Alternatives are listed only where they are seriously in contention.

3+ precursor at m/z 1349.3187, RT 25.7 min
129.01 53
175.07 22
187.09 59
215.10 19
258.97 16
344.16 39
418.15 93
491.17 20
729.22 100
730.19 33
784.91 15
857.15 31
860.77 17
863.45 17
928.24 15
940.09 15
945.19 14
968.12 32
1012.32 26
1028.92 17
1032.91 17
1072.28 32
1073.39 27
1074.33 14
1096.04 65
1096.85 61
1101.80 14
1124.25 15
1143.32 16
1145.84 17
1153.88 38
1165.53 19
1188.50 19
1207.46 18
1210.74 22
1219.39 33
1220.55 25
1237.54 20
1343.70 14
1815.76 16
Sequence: TIEFEKC(cam)DVDEFNLDKQGGTSSLNVFGSAKPVDTAAR
Chance of being right: 90%
Modified residues: carbamidomethylation on C7
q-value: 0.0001
Protein's organism: Drosophila melanogaster
Precursor neutral mass: 4044.934 Da
Fragment assignments: 175.07 y1+, 187.09 a2+, 215.10 b2+, 344.16 b3+, 418.15 y4+, 491.17 b4+, 729.22 y7+, 730.19 y7+ isotope, 857.15 y8+, 860.77 y17++, 928.24 b15++ or y9+, 968.12 y20++, 1072.28 y11+, 1073.39 y11+ isotope, 1096.04 y22++, 1153.88 y23++, 1207.46 b21++, 1219.39 y12+, 1220.55 y12+ isotope, 1237.54 b10+

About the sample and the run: Species listed for the study: Drosophila melanogaster and Homo sapiens. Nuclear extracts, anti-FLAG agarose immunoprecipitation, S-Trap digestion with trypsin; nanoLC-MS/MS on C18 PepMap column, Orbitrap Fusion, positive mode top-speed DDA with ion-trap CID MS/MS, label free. Recorded for this sample: strain: S2. Peptides were produced with trypsin as the protease. Data acquired on Orbitrap Fusion. Fragments were measured at unit resolution, so match them within 0.5 m/z.